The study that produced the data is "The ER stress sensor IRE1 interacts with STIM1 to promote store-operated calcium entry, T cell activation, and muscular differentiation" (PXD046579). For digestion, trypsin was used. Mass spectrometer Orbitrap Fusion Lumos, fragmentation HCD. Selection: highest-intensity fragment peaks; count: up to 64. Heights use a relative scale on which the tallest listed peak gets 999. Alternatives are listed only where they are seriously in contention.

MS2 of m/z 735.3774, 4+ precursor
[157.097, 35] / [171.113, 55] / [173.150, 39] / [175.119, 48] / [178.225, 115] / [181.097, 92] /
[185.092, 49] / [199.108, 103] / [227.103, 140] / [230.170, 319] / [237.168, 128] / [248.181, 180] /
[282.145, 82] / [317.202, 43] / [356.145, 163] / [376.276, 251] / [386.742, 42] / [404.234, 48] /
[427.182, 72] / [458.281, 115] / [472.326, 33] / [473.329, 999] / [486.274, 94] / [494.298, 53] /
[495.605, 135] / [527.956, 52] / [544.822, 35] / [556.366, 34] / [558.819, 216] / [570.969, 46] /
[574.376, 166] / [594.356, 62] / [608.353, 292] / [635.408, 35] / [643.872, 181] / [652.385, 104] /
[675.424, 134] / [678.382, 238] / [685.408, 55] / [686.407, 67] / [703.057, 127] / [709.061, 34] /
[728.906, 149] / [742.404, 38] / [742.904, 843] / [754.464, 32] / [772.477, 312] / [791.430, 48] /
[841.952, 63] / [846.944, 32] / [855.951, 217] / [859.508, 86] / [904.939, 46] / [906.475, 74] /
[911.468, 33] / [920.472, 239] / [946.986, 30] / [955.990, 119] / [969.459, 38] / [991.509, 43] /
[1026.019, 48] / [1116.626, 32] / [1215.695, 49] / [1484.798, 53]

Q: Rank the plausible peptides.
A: [TMT6plex]-SSPK[TMT6plex]EEVAS[Phospho]EPEEAASPTTPK[TMT6plex]
Assignment confidence: confident, 99%

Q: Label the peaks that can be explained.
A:
internal SP-CO	157.097
internal VA	171.113
internal PT-H2O	181.097
internal SP	185.092
internal PT	199.108
internal EP	227.103
tag ion	230.170
y2++	237.168
b1+	317.202
internal EPE	356.145
y1+	376.276
y5++	386.742
b2+	404.234
internal PEEA	427.182
y2+	473.329
b5++	494.298
y3-H2O+	556.366
b6++	558.819
y3+	574.376
b7++	608.353
b8++	643.872
y4+	675.424
b9-H3PO4++	678.382
b10-H3PO4++	742.904
y5-H2O+	754.464
y5+	772.477
b11-H3PO4++	791.430
b12-H3PO4++	855.951
y6+	859.508
b12++	904.939
b13-H3PO4++	920.472
b14-H3PO4++	955.990
b13++	969.459
b15-H3PO4++	991.509
b6+	1116.626
b7+	1215.695
b10-H3PO4+	1484.798

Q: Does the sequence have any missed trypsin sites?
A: Missed after K4; count 1.

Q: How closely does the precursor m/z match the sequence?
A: By calculation the m/z is 735.3780, which means an error of -0.8 ppm.

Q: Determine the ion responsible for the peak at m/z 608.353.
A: Ion b7++ is the peak at m/z 608.353: the first 7 residues (SSPKEEV), charge 2+.